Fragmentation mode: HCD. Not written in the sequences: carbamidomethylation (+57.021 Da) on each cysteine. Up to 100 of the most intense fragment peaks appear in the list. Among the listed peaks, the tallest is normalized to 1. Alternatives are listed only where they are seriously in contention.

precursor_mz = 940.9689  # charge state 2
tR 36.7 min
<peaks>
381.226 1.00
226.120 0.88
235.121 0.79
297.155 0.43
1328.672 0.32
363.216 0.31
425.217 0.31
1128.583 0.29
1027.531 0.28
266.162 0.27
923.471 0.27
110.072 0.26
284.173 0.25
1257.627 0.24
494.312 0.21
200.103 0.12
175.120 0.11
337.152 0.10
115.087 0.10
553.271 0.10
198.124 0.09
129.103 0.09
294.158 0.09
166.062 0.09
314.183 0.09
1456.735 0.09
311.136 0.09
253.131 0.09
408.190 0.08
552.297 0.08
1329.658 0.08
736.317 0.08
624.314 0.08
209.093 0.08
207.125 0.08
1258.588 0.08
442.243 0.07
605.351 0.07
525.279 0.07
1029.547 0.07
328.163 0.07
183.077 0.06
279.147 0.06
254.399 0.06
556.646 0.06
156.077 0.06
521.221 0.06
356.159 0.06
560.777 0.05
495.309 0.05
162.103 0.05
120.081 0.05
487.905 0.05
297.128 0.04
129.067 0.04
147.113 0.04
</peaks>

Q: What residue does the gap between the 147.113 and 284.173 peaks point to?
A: Observed 137.060, residue mass 137.059, matched to histidine (H).

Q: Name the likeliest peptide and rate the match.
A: PQAQQAETGNSFQLPHK
Probability correct: 0.99
Not ruled out: none found

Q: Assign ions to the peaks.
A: 110.072 (imm. H); 120.081 (imm. F); 129.103 (y1-18); 147.113 (y1); 198.124 (a2); 200.103 (internal QA); 207.125 (internal PH-28); 209.093 (b2-17); 226.120 (b2); 235.121 (internal PH); 266.162 (y2-18); 279.147 (b3-18); 284.173 (y2); 297.155 (b3); 328.163 (internal QAQ); 363.216 (y3-18); 381.226 (y3); 408.190 (b4-17); 425.217 (b4); 494.312 (y4); 525.279 (a5); 553.271 (b5); 605.351 (y5-17); 624.314 (b6); 1027.531 (y9); 1128.583 (y10); 1257.627 (y11); 1328.672 (y12); 1456.735 (y13)

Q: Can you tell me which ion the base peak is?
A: m/z 381.226 is assigned as y3, that is, the last 3 residues (PHK), charge 1+.